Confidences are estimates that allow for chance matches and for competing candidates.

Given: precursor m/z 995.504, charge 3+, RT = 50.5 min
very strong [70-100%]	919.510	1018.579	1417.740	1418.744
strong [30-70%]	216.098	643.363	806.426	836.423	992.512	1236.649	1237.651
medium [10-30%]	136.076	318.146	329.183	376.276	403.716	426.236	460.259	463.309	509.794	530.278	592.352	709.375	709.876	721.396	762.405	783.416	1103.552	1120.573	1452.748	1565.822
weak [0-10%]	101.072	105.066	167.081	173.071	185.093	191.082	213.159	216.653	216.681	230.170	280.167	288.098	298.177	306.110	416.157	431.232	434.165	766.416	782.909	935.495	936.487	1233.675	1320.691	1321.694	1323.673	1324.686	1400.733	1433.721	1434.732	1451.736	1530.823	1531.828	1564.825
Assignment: [TMT6plex]-VLEC[Carbamidomethyl]LASGIVM[Oxidation]PDGSGIYDPC[Carbamidomethyl]EK[TMT6plex] (possible); or [TMT6plex]-PMEK[TMT6plex]RC[Carbamidomethyl]SSGLFC[Carbamidomethyl]SEHEQSK[TMT6plex] (unlikely)
Different peptides fit this precursor.
Measured neutral mass: 2983.490 Da
Annotation, assuming the first:
  136.08 immonium Y
  230.17 intact tag
  376.28 y1
  762.41 y4
  1400.73 b11-H2O
  1418.74 b11

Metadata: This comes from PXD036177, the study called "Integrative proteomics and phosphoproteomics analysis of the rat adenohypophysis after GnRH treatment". Source species: Rattus norvegicus. Sample details: material: adenohypophysis; multiplexed conditions: negative control and GnRH (gonadorelin) treated. The digest was prepared with trypsin. Recorded with HCD fragmentation (instrument: Q Exactive HF).